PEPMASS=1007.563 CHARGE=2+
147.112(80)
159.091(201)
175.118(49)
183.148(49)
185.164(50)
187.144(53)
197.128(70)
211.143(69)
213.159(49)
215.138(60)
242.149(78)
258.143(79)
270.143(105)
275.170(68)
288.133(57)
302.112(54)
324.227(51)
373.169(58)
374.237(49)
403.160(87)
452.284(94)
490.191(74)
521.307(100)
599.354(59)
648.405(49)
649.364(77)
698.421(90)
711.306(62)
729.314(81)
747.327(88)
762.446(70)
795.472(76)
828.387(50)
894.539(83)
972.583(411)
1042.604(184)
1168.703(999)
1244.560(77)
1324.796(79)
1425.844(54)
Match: VSTWDTGVPVPLLQFVGAK (strong)
Chemical formula: C95H148N22O26
Calculated mass: 2013.0935 Da
Matched intensity: 83%
Bonds covered: 11 of 18
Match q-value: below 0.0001
From protein: 2-oxoadipate dehydrogenase complex component E1 (DHTKD1, A0A671UZF0)
Position in protein: 524-542
Protein's organism: Sparus aurata
Measured neutral mass: 2013.111 Da
Fragment ions: 1168.70 [y11], 972.58 [y9], 159.09 [W immonium], 270.14 [b3-H2O], 521.31 [y5], 452.28 [internal PLLQ], 698.42 [internal PLLQFV], 747.33 [b7], 403.16 [internal TWD], 729.31 [b7-H2O], 147.11 [y1], 1324.80 [y13], 258.14 [y3-NH3], 242.15 [internal LQ], 649.36 [y6], 490.19 [internal STWD], 197.13 [internal VP], 762.45 [y7], 211.14 [internal PL], 275.17 [y3], 599.35 [internal PLLQF], 373.17 [internal DTGV], 288.13 [internal TW], 1425.84 [y14], 302.11 [internal WD], 324.23 [internal PLL], 828.39 [b8-H2O], 183.15 [internal PL-CO], 648.41 [internal PVPLLQ], 374.24 [y4]

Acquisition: The sample derives from Sparus aurata. Experimental condition: material: skin mucus; treatment: hypoxia. The digestion used trypsin. The mass spectrometer used for acquisition was Q Exactive.